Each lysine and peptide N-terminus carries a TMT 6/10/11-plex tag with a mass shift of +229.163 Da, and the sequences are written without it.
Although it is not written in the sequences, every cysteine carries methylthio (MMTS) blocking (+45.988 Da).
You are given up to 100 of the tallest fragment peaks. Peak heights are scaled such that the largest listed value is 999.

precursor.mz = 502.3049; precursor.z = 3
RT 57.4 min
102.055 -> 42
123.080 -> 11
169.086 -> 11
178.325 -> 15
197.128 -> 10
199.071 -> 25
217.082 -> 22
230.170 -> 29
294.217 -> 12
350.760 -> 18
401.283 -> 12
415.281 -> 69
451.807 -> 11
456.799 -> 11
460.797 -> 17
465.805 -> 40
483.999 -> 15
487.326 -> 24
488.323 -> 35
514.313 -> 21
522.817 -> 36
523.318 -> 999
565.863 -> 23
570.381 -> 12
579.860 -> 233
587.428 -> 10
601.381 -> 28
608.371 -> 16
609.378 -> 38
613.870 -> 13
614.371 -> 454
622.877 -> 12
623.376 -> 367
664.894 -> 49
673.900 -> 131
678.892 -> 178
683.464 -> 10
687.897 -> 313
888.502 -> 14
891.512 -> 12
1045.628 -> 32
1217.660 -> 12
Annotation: b1 at 587.428 | b1++ at 294.217 | b2++ at 350.760 | b3++ at 415.281 | b4++ at 465.805 | b5 at 1045.628 | b5++ at 523.318 | b6++ at 579.860 | b7++ at 623.376 | b4-H2O++ at 456.799 | b5-H2O++ at 514.313 | b7-H2O++ at 614.371 | b8-NH3++ at 678.892 | int(TD-H2O) at 199.071 | int(TD) at 217.082 | immonium E at 102.055 | cleaved tag at 230.170
Best candidate: KLETDISQI (0.99)
Mods: only the fixed ones; Elemental formula: C61[13C]8H119N13[15N]2O21; Mass error: +1.0 ppm; Explained intensity: 74%; Bond coverage: 7 of 8; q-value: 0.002; Peptide ends: one end was not made by the enzyme; Order taken from the database: Q8-I9

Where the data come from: Species: Mus musculus. Experimental condition: strain: C57BL/6J; material: quadriceps muscle; extract: TiO2 phosphopeptide enrichment (acetyl-lysine flow-through); sex: male; mixed groups: young, aged, aged + Corylin, pooled reference. Proteins were cut into peptides with trypsin. The instrument in this experiment was Orbitrap Fusion Lumos.